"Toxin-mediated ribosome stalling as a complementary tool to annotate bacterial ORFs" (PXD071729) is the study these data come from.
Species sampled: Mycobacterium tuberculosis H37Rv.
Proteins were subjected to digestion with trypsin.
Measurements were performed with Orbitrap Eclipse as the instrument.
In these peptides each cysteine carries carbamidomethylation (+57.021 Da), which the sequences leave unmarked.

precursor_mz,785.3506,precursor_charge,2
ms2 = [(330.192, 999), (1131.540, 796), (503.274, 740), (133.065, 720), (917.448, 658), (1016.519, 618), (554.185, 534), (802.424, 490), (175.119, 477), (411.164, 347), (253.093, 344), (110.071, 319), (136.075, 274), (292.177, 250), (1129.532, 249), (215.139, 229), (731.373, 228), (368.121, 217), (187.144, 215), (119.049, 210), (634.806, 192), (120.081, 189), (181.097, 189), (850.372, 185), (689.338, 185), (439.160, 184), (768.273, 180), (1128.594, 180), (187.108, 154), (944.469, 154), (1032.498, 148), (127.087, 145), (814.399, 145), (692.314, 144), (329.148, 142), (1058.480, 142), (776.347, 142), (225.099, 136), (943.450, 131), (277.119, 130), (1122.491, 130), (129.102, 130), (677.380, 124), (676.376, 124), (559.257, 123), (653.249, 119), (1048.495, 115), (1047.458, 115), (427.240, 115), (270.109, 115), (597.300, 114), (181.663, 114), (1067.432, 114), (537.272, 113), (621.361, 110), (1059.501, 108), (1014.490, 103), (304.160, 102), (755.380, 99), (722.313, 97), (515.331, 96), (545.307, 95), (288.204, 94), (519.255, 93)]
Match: ADDHDVDLADAWAR
Match confidence: 0.99
Not ruled out: none close
Modifications: none
Formula: C66H96N20O25
Mass error: +0.7 ppm
Intensity explained: 44%
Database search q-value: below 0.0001
Protein: Probable antitoxin MazE2 (mazE2, O06779)
Protein positions: 6-19
Order not shown by the fragments: A1-D2, A9-D10, A11-A13
Assigned peaks: 110.071 [Imm-H], 175.119 [y1], 368.121 [internal DDH], 411.164 [a4], 439.160 [b4], 503.274 [y4], 554.185 [b5], 634.806 [y11^2+], 653.249 [b6], 689.338 [y6], 692.314 [y12^2+], 768.273 [b7], 776.347 [p-H2O^2+], 802.424 [y7], 917.448 [y8], 1016.519 [y9], 1067.432 [b10], 1131.540 [y10]